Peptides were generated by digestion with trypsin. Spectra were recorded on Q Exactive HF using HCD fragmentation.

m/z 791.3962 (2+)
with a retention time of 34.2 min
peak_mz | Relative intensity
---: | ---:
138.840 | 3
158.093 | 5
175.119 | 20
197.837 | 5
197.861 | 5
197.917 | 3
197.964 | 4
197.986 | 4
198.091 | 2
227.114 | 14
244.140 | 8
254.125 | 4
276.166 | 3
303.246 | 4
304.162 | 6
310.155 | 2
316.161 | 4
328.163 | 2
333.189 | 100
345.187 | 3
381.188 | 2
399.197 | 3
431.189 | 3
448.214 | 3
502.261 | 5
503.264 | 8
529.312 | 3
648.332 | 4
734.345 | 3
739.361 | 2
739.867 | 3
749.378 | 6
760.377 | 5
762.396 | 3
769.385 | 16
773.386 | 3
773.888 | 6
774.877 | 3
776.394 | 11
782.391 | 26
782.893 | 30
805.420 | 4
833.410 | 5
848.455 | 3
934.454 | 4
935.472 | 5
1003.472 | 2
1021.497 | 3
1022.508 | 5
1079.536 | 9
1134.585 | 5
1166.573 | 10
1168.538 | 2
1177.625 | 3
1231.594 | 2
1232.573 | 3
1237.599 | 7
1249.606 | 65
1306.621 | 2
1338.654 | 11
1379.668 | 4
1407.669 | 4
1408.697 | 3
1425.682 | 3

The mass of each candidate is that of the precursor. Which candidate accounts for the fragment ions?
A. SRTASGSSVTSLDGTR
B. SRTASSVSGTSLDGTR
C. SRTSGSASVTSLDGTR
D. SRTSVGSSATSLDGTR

A

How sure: 99%
Marked peaks: 333.189 -> y3+, 1249.606 -> b13+, 782.893 -> p-NH3++, 782.391 -> p-H2O++, 175.119 -> y1+, 227.114 -> b2-NH3+, 1338.654 -> y14+, 1166.573 -> y12+, 1079.536 -> y11+, 244.140 -> b2+, 503.264 -> b5+, 1237.599 -> y13+, 749.378 -> y7+, 1134.585 -> b12+, 833.410 -> b9+, 935.472 -> y9+, 158.093 -> y1-NH3+, 1022.508 -> y10+, 316.161 -> y3-NH3+, 934.454 -> b10+, 648.332 -> y6+, 1379.668 -> a15+, 805.420 -> a9+, 1407.669 -> b15+, 1021.497 -> b11+, 448.214 -> y4+, 431.189 -> y4-NH3+, 734.345 -> b8+, 739.867 -> y15-NH3++ isotope, 345.187 -> b3+, 276.166 -> y2+, 848.455 -> y8+, 399.197 -> b4-NH3+, 1232.573 -> b13-NH3+, 1231.594 -> b13-H2O+, 739.361 -> y15-NH3++, 1003.472 -> b11-H2O+, 328.163 -> b3-NH3+, 1306.621 -> b14+